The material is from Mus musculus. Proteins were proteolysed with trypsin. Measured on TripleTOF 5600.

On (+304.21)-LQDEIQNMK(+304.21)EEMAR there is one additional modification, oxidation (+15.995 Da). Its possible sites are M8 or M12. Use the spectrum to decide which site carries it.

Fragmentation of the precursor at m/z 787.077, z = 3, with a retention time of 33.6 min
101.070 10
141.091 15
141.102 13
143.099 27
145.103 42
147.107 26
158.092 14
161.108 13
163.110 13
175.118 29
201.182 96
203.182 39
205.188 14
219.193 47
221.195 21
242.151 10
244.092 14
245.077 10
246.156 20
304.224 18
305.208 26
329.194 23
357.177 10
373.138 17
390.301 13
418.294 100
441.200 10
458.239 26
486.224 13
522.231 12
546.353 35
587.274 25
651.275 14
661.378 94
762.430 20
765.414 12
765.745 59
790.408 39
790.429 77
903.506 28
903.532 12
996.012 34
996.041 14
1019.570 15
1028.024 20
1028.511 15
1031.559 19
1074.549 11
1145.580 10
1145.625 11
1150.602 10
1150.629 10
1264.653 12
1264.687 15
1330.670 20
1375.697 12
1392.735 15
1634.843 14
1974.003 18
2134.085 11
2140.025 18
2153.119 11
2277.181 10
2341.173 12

Putting the modification on M12 matches y4 at 522.231 and y5 at 651.275; putting it on M8 does not. The modification is located at M12, i.e. (+304.21)-LQDEIQNMK(+304.21)EEM(+15.99)AR.

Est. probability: 99%
Peak labels: 418.294 b1, 661.378 b3, 790.429 b4, 765.745 precursor-CH4SO(3+), 546.353 b2, 175.118 y1, 903.506 b5, 587.274 y5-CH4SO, 329.194 y3-CH4SO, 762.430 a4, 246.156 y2, 1031.559 b6, 1019.570 y6-CH4SO, 158.092 y1-NH3, 651.275 y5, 1634.843 y11-CH4SO, 390.301 a1, 1264.653 y8-CH4SO, 522.231 y4, 1145.625 b7, 101.070 immonium Q